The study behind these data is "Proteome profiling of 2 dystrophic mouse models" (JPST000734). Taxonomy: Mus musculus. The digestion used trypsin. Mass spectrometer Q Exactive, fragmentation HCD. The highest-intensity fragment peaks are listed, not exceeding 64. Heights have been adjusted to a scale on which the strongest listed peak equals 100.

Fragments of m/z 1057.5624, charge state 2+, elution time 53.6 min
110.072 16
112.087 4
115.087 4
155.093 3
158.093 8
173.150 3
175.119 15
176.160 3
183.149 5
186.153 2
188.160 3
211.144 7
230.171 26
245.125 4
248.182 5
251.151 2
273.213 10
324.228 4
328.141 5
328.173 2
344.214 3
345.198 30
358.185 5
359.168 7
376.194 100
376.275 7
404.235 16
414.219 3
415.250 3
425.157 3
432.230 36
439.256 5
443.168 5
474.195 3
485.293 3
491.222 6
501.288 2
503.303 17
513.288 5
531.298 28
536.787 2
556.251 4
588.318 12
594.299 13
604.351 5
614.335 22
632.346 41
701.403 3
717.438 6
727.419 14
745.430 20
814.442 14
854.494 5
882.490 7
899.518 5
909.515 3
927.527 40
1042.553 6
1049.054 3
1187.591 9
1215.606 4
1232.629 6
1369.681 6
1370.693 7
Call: (+229.16)-DSVTLHW(+3.99)DLPLIDGGSR
Confidence: 0.90
Not ruled out: none found
Mods: a TMT 6/10/11-plex tag on the N-terminus and oxidation to kynurenine on W7 | Formula: C90[13C]4H149N24[15N]O30 | Error: +4.5 ppm | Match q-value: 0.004 | Protein's organism: Mus musculus | Precursor neutral mass: 2113.110 Da
Ions assigned:
175.119 → y1+ +R
376.194 → y4+ +GGS
491.222 → y5+ +D
814.442 → y8+ +PLI
927.527 → y9+ +L
1042.553 → y10+ +D
1232.629 → y11+ +W(+3.99)
1369.681 → y12+ +H
345.198 → b1+ +(+229.16)-D
432.230 → b2+ +S
531.298 → b3+ +V
632.346 → b4+ +T
745.430 → b5+ +L
882.490 → b6+ +H
1187.591 → b8+ +W(+3.99)D
594.299 → b8++
158.093 → y1-NH3+
245.125 → y2-NH3+
358.185 → y4-H2O+
359.168 → y4-NH3+
474.195 → y5-NH3+
909.515 → y9-H2O+
1215.606 → y11-NH3+
414.219 → b2-H2O+
513.288 → b3-H2O+
614.335 → b4-H2O+
727.419 → b5-H2O+
404.235 → a2+
503.303 → a3+
604.351 → a4+
717.438 → a5+
854.494 → a6+
1049.054 → p-NH3++
183.149 → LP-CO internal
211.144 → LP internal
251.151 → LH internal
324.228 → LPL internal
328.141 → HW(+3.99) internal
439.256 → DLPL internal
443.168 → HW(+3.99)D internal
556.251 → LHW(+3.99)D internal
110.072 → immonium H
112.087 → immonium R-NH3
230.171 → tag ion
1370.693 → y12+ M+1